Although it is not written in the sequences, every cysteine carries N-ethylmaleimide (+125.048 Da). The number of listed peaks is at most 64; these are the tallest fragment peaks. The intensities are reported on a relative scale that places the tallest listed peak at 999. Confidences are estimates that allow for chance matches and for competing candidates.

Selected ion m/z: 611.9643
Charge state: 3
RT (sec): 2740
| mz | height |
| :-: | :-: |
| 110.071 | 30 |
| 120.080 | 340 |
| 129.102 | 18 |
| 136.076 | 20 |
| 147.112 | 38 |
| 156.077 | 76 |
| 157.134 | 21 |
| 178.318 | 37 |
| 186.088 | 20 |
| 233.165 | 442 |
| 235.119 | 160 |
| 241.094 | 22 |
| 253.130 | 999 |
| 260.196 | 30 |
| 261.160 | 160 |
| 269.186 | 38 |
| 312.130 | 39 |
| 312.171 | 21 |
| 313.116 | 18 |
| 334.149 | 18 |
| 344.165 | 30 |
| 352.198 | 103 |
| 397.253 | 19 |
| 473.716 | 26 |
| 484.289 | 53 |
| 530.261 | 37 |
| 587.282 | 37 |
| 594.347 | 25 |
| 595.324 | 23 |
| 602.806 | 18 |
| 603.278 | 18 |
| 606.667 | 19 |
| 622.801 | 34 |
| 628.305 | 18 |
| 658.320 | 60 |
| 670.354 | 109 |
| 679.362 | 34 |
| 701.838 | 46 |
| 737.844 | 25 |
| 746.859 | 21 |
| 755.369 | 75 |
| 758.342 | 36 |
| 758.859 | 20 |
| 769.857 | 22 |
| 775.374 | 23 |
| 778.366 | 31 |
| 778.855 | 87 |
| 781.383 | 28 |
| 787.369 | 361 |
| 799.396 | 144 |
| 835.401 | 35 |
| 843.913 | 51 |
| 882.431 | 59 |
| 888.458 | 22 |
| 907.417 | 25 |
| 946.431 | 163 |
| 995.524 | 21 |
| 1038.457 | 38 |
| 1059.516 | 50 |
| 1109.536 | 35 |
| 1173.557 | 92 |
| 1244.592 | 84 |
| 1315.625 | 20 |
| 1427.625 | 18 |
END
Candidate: FLGNSAANLM(ox)EGESHLK, confident, 99%
Calculated monoisotopic mass: 1832.8727 Da
Mass error: -0.9 ppm
Cleavages seen: 15 of 16
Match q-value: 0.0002
Observed mass: 1832.871 Da
Fragment annotation:
mz,ion
147.112,y1
260.196,y2
397.253,y3
484.289,y4
670.354,y6
799.396,y7
946.431,y8
473.716,y8 2+
1059.516,y9
530.261,y9 2+
1173.557,y10
587.282,y10 2+
1244.592,y11
622.801,y11 2+
1315.625,y12
658.320,y12 2+
701.838,y13 2+
758.859,y14 2+
787.369,y15 2+
843.913,y16 2+
261.160,b2
775.374,b8
888.458,b9
129.102,y1-H2O
595.324,y5-H2O
781.383,y7-H2O
882.431,y8-CH4SO
755.369,y15-CH4SO 2+
778.366,y15-H2O 2+
758.342,b8-NH3
233.165,a2
186.088,internal AN
110.071,H immonium
120.080,F immonium

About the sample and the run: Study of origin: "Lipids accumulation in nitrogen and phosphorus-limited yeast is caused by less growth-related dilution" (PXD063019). Organisms in this study: Yarrowia lipolytica and Rhodotorula toruloides. Recorded for this sample: strain: IFO0880; material: cells; method: label-free data-dependent acquisition, Orbitrap Fusion Lumos. Proteins were digested with trypsin. Peptides were fragmented with HCD.